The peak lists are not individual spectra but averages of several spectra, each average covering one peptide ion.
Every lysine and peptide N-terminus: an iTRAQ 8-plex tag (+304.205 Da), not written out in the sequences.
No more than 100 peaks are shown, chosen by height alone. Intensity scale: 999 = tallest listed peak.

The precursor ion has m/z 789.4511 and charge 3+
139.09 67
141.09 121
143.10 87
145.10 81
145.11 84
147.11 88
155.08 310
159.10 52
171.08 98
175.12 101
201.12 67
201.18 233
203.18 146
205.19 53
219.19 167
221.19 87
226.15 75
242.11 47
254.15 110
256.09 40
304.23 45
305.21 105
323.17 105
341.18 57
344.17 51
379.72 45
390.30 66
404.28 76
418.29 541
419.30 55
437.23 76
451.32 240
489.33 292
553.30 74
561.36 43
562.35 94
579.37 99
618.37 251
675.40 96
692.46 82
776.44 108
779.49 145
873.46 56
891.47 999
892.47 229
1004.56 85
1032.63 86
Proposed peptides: {"LAEGTDITSAAPGVSLQK": "firm"}
PTMs: only the fixed ones
Elemental formula: C89[13C]14H176N26[15N]2O34
Bonds covered: 12 of 17
Taxon: Arabidopsis thaliana
Identified fragments:
| m/z | ion |
|---|---|
| 451.32 | y1 |
| 579.37 | y2 |
| 692.46 | y3 |
| 779.49 | y4 |
| 1032.63 | y7 |
| 418.29 | b1 |
| 489.33 | b2 |
| 618.37 | b3 |
| 675.40 | b4 |
| 776.44 | b5 |
| 891.47 | b6 |
| 1004.56 | b7 |
| 561.36 | y2-H2O |
| 562.35 | y2-NH3 |
| 873.46 | b6-H2O |
| 390.30 | a1 |
| 155.08 | internal PG |
| 201.12 | internal SL |
| 254.15 | internal PGV |
| 341.18 | internal PGVS |
| 305.21 | cleaved tag |
| 419.30 | b1 13C |
| 892.47 | b6 13C |

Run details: Material from Arabidopsis thaliana was analysed. Fragmented using HCD.